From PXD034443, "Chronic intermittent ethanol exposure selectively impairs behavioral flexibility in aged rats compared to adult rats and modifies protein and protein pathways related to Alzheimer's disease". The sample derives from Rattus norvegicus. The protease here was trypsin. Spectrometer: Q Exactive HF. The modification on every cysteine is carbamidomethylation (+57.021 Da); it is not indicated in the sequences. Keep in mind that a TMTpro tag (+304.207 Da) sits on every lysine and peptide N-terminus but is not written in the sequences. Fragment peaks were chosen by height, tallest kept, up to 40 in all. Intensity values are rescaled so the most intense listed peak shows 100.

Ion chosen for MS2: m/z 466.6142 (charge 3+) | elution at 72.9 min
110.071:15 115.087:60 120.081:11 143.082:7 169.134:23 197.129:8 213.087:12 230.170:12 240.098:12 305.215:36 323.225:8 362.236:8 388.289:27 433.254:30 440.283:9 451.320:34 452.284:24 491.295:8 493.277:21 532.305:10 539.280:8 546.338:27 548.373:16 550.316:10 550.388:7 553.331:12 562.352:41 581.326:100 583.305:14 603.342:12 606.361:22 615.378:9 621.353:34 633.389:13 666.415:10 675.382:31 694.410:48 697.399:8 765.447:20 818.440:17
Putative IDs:
1. FEIAAE[Dehydrated]K: 90%
Elemental formula: C53[13C]14H106N10[15N]4O17
Theoretical neutral mass: 1396.8211 Da
Error: -0.3 ppm
Explained intensity: 43%
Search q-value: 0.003
Neutral mass: 1396.821 Da
Residues whose order the peaks leave open: none
Fragment assignments:
110.071 15 none
115.087 60 none
120.081 11 immonium F
143.082 7 none
169.134 23 none
197.129 8 none
213.087 12 none
230.170 12 none
240.098 12 none
305.215 36 whole tag
323.225 8 none
362.236 8 none
388.289 27 none
433.254 30 none
440.283 9 none
451.320 34 y(1)
452.284 24 b(1)
491.295 8 none
493.277 21 none
532.305 10 none
539.280 8 none
546.338 27 none
548.373 16 none
550.316 10 none
550.388 7 none
553.331 12 a(2)
562.352 41 y(2)
581.326 100 b(2)
583.305 14 none
603.342 12 none
606.361 22 none
615.378 9 y(3)-H2O
621.353 34 none
633.389 13 y(3)
666.415 10 a(3)
675.382 31 none
694.410 48 b(3)
697.399 8 none
765.447 20 b(4)
818.440 17 none